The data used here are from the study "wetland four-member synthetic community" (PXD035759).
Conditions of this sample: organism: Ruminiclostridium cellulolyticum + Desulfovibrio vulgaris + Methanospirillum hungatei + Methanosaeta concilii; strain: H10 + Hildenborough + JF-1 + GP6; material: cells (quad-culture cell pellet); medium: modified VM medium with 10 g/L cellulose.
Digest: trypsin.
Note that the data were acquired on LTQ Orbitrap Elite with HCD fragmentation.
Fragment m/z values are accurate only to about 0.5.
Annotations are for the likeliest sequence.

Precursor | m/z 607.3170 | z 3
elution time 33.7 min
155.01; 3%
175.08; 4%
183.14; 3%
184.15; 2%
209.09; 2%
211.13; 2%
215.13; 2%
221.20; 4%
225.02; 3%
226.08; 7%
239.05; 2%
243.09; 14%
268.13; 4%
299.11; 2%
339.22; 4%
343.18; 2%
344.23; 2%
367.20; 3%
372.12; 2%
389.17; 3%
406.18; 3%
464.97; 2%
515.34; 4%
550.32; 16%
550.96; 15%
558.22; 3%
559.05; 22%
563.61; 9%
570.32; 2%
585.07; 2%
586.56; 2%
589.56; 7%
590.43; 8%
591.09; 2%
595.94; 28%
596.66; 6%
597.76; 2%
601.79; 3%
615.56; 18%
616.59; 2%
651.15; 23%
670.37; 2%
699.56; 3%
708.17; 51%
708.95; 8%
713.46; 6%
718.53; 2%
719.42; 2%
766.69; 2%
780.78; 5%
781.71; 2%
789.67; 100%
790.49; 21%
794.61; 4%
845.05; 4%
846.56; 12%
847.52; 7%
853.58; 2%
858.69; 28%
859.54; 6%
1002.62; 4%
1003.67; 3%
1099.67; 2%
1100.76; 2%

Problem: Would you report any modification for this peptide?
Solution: Modifications to report: none.

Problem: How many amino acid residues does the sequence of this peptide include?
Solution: Peptide length = 15 residues.

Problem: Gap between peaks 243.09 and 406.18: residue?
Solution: Gap 163.09: tyrosine (Y), residue mass 163.06.

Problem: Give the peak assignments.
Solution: 175.08 y1+, 464.97 y7++, 515.34 y8++, 559.05 y9++, 615.56 y10++, 651.15 y11++, 708.17 y12++, 789.67 y13++, 243.09 b2+, 406.18 b3+, 225.02 b2-H2O+, 226.08 b2-NH3+, 389.17 b3-NH3+, 215.13 a2+

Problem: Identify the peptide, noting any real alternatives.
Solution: NQYNALSTQIENIRR - almost certain

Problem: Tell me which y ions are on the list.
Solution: y1, y7, y8, y9, y10, y11, y12 and y13.

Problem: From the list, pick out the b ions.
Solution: b2 and b3.

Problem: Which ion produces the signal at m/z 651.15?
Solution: The peak at m/z 651.15 is the ion y11++, which here means the last 11 residues (ALSTQIENIRR), charge 2+.